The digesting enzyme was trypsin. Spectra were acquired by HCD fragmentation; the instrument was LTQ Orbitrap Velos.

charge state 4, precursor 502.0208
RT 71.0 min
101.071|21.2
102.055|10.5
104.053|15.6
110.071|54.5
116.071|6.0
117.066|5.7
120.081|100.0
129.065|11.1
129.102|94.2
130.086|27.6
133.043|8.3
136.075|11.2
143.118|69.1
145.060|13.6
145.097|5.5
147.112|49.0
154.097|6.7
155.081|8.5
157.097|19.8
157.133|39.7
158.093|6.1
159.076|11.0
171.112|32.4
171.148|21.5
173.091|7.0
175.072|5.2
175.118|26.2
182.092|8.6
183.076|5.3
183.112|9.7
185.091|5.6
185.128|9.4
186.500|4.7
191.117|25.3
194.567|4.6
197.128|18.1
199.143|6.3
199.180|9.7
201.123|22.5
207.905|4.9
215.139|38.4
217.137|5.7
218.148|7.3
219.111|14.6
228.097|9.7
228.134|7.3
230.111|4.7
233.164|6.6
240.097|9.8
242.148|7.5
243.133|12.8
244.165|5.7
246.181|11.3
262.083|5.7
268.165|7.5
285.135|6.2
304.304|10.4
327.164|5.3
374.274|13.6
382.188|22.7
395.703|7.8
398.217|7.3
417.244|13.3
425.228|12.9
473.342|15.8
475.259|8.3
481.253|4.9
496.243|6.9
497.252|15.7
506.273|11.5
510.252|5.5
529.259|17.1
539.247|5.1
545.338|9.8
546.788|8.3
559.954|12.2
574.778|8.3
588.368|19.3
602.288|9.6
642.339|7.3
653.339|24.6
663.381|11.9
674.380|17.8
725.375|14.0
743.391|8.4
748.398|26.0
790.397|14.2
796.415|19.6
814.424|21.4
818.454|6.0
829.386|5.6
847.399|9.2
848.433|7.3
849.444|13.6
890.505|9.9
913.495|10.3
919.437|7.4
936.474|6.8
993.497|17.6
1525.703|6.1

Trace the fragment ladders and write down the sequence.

The precursor appears at m/z 502.0208 with charge 4+; its neutral mass is 2004.054 Da.

We read the y series from the C-terminus, starting from water plus a proton (19.018):
y1 147.112: +128.094 = K
y2 246.181: +99.069 = V
y3 374.274: +128.093 = K
y4 473.342: +99.068 = V
y5 588.368: +115.026 = D
y6 748.398: +160.030 = C(+57.02)
y7 849.444: +101.046 = T
y8 936.474: +87.030 = S
y9 993.497: +57.023 = G
Final y -> MH+: 1011.56 = a gap that this step does not resolve

From the N-terminus, the b series, with one proton (1.007) as its origin:
b 382.188: +381.181 = a gap that this step does not resolve
b 529.259: +147.071 = F
b 642.339: +113.080 = L/I
b 743.391: +101.052 = T
b 814.424: +71.033 = A
b 913.495: +99.071 = V

b 913.495 plus y 993.497 differs from the neutral mass plus two protons by 99.08 = V

These singly charged ions give only part of the sequence: <gap 381.181>FLTAVVGSTC(+57.02)DVKVK. Mass does not tell L from I, so L stands for either.

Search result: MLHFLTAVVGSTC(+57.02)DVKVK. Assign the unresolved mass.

The gap of 381.181 is MLH, calculated 381.183.
Calculated mass 2004.054 Da; observed 2004.054 Da.

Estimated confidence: 99%
Annotated peaks:
imm F 120.081
y1-H2O 129.102
imm H 110.071
y1 147.112
y1-NH3 130.086
y6 748.398
b3 382.188
b7 814.424
b7-H2O 796.415
y5 588.368
y9 993.497
b4 529.259
y4 473.342
y9++ 497.252
imm M 104.053
b6-H2O 725.375
y7 849.444
y3 374.274
y7++ 425.228
y2 246.181
b8 913.495
b6 743.391
y10++ 546.788
imm C(cam) 133.043
int LHF 398.217
b5 642.339
y8 936.474
a2 217.137